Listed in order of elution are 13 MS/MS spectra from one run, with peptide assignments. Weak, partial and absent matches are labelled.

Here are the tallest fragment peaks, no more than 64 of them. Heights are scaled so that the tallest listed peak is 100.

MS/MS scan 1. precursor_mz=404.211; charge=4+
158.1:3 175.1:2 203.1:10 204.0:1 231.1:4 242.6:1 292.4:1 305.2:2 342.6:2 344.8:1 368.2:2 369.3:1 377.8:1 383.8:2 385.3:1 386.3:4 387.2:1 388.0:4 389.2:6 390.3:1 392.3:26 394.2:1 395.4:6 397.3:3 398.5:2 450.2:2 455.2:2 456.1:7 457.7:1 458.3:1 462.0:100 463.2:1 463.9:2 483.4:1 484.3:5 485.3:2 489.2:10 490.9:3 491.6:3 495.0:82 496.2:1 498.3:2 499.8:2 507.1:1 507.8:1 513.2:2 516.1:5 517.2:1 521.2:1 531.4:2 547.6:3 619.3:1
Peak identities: no ion series assigned
Proposed sequence: unassigned

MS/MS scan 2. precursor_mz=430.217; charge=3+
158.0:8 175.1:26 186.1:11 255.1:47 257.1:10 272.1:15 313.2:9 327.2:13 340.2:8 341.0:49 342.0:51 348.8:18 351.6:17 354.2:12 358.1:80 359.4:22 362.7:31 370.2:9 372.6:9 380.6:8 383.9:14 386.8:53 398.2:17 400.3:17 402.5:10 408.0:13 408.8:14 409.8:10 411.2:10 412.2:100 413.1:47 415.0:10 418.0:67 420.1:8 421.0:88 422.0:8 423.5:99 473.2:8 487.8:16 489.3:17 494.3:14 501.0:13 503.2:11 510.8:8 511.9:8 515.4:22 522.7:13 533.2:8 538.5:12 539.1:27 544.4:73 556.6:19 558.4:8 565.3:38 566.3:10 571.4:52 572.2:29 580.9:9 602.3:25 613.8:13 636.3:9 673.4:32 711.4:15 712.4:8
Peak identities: 565.3 [y5]; 362.7 [b6++]; 175.1 [y1]; 398.2 [b7++]; 494.3 [y4]; 327.2 [b5++]; 566.3 [y5 iso1]; 636.3 [y6]; 380.6 [y10-H2O+++]
Proposed sequence: MNRNHAAAFTR
ID confidence: 95%
Bond coverage: 4 of 10

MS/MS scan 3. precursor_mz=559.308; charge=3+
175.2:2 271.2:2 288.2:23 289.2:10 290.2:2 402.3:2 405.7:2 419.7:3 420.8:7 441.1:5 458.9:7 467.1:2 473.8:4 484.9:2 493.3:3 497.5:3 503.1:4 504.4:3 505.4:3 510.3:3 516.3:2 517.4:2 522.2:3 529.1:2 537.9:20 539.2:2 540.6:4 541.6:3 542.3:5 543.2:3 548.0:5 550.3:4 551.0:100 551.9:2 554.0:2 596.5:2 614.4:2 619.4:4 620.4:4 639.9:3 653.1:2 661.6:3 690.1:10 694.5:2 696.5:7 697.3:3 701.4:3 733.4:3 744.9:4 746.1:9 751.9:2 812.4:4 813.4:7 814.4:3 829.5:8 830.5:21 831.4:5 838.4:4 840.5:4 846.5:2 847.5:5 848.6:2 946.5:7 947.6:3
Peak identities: no ion series assigned
Proposed sequence: no peptide assigned

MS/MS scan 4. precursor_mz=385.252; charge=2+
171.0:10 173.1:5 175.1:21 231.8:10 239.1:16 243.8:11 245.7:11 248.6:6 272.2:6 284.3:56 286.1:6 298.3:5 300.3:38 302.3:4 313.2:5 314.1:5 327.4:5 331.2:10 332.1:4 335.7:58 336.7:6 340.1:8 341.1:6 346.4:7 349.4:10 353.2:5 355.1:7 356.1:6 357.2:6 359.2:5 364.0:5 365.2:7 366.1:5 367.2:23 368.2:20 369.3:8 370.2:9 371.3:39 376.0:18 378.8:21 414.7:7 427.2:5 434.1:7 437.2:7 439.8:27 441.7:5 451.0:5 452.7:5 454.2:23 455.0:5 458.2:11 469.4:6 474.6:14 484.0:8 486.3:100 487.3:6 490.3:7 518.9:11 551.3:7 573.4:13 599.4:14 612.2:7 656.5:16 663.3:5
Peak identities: 486.3 [y4]; 284.3 [b3]; 371.3 [y3-H2O]; 300.3 [y5++]; 175.1 [y1]; 656.5 [y6]; 599.4 [y5]; 243.8 [y4++]; 171.0 [b2]; 487.3 [y4 iso1]
Proposed sequence: IGLPTIR
ID confidence: 35%

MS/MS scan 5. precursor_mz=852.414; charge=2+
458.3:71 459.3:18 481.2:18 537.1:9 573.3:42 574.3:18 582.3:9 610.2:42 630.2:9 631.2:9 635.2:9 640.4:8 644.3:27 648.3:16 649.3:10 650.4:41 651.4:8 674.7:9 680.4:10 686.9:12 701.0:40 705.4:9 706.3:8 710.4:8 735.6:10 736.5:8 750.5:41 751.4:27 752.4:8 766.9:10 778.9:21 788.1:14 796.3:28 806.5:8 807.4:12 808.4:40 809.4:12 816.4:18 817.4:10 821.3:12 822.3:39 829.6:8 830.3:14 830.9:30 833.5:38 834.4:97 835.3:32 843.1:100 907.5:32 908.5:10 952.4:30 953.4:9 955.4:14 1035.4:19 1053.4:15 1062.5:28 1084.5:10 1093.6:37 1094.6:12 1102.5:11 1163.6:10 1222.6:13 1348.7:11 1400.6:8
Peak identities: no ion series assigned
Proposed sequence: unknown

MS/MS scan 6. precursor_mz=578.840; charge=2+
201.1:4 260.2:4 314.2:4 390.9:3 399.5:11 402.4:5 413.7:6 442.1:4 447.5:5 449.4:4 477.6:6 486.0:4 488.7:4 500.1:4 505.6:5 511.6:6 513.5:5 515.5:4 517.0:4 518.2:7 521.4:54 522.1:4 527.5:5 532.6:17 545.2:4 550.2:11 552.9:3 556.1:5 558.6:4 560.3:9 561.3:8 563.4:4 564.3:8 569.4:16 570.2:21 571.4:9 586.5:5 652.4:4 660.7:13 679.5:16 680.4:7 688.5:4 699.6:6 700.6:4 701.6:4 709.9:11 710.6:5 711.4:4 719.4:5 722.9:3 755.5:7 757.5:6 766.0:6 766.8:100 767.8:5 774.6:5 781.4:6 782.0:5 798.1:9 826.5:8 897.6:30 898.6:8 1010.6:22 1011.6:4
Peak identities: 521.4 [y10++]; 897.6 [b9]; 1010.6 [b10]; 570.2 [p-H2O++]; 571.4 [b5]; 898.6 [b9 iso1]; 826.5 [b8]; 755.5 [b7]; 586.5 [y6]; 402.4 [y4]; 314.2 [y3-NH3]; 515.5 [y5]; 1011.6 [b10 iso1]
Proposed sequence: DALRDALAALK
ID confidence: 98%
Bond coverage: 7 of 10
Species: Acidithiobacillus caldus

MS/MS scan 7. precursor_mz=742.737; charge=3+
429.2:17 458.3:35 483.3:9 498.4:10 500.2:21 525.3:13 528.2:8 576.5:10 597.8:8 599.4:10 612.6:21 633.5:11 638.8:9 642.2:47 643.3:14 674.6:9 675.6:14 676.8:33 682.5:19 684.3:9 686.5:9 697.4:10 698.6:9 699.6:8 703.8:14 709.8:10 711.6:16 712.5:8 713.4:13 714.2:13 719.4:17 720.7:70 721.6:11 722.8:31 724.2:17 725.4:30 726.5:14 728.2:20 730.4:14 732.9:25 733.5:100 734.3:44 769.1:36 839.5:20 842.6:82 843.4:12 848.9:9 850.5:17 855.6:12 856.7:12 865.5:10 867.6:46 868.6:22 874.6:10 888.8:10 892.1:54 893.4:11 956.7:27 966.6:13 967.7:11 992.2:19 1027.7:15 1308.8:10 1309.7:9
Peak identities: 733.5 [y12++]; 842.6 [y14++]; 720.7 [b14++]; 892.1 [y15++]; 769.1 [y13++]; 676.8 [y11++]; 956.7 [y16++]; 992.2 [y17++]; 1027.7 [y18++]; 525.3 [b6-H2O]; 874.6 [b9]
Proposed sequence: ATAAEVFAIPLEQVTPEQRR
ID confidence: 90%
Bond coverage: 9 of 19
Species: Acidithiobacillus caldus

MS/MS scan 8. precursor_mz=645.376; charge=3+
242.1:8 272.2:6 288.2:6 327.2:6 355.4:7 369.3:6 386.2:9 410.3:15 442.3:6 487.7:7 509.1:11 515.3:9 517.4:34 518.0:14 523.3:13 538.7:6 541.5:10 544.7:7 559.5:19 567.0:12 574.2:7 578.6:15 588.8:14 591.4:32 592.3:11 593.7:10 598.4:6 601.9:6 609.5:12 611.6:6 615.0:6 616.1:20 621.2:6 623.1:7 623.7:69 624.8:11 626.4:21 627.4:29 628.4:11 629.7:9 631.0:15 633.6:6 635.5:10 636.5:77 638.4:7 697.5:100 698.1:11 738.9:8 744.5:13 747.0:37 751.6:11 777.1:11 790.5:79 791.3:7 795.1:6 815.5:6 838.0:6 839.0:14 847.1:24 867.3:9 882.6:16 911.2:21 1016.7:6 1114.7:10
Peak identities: 697.5 [y12++]; 790.5 [y14++]; 747.0 [y13++]; 591.4 [y10++]; 847.1 [y15++]; 911.2 [y17++]; 882.6 [y16++]; 588.8 [y16+++]; 523.3 [b6-H2O]; 541.5 [b6]; 242.1 [b3]; 638.4 [b7]; 355.4 [b4]; 838.0 [y15-H2O++]; 288.2 [y2]; 327.2 [a4]; 442.3 [b5]
Proposed sequence: IGALSVPDAREPVDIILR
ID confidence: 98%
Bond coverage: 9 of 17

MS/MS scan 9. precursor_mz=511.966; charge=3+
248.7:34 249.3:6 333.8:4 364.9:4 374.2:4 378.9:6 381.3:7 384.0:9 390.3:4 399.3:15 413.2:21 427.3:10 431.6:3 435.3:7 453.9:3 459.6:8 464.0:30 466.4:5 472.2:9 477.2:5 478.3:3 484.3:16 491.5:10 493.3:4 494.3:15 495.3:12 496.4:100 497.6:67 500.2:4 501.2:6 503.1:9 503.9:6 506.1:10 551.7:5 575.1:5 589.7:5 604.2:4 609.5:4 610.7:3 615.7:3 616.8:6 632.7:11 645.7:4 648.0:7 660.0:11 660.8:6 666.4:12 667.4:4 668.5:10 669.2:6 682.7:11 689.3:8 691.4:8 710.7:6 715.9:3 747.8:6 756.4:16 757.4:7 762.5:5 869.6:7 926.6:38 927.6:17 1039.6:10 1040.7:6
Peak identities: no ion series assigned
Proposed sequence: unidentified

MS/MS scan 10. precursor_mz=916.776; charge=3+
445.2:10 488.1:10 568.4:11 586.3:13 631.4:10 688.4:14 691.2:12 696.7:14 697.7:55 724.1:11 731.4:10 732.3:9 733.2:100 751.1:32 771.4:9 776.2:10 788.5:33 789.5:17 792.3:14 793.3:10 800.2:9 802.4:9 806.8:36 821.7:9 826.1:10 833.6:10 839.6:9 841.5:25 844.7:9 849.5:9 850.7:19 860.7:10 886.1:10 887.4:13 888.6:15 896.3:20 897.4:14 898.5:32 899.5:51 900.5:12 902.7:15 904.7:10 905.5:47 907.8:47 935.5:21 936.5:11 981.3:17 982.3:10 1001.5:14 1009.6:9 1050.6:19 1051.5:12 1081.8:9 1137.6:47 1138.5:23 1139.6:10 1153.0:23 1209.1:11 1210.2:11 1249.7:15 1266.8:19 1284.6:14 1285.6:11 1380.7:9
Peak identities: no ion series assigned
Proposed sequence: no reliable match

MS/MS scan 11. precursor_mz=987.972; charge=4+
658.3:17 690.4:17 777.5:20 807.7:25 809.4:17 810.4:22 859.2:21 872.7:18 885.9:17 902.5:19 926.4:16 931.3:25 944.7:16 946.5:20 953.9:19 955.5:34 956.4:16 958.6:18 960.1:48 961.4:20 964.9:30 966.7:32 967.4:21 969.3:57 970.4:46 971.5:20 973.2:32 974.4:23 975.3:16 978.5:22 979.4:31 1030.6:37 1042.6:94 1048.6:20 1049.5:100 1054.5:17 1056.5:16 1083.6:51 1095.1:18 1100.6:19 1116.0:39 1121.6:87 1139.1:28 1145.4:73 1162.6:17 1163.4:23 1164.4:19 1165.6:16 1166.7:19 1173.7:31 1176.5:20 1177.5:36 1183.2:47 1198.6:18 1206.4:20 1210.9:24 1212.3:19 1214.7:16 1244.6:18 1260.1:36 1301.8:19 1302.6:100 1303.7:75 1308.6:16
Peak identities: no ion series assigned
Proposed sequence: unassigned

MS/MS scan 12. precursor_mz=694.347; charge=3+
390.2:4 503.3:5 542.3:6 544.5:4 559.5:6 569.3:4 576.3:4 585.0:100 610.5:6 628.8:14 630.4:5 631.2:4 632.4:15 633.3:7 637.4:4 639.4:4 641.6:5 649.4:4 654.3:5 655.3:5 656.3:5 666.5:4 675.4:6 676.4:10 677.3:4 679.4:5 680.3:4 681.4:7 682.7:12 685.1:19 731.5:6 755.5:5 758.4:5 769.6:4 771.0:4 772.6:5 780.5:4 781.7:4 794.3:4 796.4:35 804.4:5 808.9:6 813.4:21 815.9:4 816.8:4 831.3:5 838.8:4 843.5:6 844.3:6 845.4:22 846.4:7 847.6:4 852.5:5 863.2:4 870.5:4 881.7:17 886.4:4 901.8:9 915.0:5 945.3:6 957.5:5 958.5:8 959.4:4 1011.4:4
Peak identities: 628.8 [y11++]; 957.5 [y8]; 758.4 [y6]; 886.4 [y7]; 1011.4 [b9]
Proposed sequence: DHAEMLQEGIAQVEFVHK
ID confidence: 75%

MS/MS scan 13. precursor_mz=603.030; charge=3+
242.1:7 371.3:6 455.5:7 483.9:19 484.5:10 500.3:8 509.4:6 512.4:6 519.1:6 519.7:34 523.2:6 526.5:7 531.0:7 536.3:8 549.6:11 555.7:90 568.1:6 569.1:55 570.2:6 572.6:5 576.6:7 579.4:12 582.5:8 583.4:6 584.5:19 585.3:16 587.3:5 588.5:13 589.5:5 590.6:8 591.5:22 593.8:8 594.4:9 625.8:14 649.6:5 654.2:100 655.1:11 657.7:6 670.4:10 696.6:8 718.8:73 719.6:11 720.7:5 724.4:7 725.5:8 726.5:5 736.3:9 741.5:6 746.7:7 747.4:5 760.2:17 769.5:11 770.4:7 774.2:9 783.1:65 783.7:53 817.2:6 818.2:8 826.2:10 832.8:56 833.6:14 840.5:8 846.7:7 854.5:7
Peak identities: 769.5 [y15++]; 826.2 [y16++]; 484.5 [b10++]; 590.6 [b12++]; 840.5 [y7]; 526.5 [b6]; 242.1 [a2]; 854.5 [b9]; 741.5 [y6]
Proposed sequence: RLGGAAISQIVIERPAR
ID confidence: 90%
Bond coverage: 7 of 16
Species: Acidithiobacillus caldus

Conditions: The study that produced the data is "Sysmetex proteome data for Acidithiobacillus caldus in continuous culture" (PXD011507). The biological source of the sample is Acidithiobacillus caldus. Digestion was done with trypsin. Spectra were acquired by CID fragmentation; the instrument was LTQ Orbitrap Elite. Expect fragment mass errors of up to 0.5 m/z.